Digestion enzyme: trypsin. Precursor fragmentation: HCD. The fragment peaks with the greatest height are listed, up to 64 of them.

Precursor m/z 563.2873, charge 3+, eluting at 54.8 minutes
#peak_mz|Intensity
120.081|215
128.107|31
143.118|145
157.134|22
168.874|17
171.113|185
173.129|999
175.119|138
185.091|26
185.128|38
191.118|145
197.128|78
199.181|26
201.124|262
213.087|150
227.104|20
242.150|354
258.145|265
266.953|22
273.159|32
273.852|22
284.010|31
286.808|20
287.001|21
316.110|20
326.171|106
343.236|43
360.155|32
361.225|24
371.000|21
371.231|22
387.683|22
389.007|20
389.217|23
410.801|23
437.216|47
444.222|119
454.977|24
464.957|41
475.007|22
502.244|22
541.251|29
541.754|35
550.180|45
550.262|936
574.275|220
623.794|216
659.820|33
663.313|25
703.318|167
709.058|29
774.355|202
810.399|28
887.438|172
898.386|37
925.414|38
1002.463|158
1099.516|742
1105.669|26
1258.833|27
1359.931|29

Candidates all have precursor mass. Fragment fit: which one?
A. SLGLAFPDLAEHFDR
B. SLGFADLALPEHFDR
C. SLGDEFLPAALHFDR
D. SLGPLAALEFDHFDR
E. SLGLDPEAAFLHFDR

Candidate A, SLGLAFPDLAEHFDR.

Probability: 0.99
Fragment ions:
* 173.13 = a2
* 550.26 = y9++
* 1099.52 = y9
* 242.15 = int(GLA)
* 258.15 = b3
* 201.12 = b2
* 574.28 = y4
* 623.79 = y10++
* 120.08 = immonium F
* 774.36 = y6
* 171.11 = int(LG)
* 887.44 = y7
* 703.32 = y5
* 1002.46 = y8
* 213.09 = int(PD)
* 143.12 = int(LG-CO)
* 175.12 = y1
* 444.22 = y7++
* 326.17 = int(PDL)
* 437.22 = y3
* 343.24 = a4
* 185.13 = int(LA)
* 541.75 = y9-NH3++
* 360.16 = int(FPD)
* 541.25 = y9-H2O++
* 185.09 = int(PD-CO)
* 663.31 = int(PDLAEH)
* 389.22 = int(GLAF)
* 387.68 = y6++
* 157.13 = int(LA-CO)
* 371.23 = b4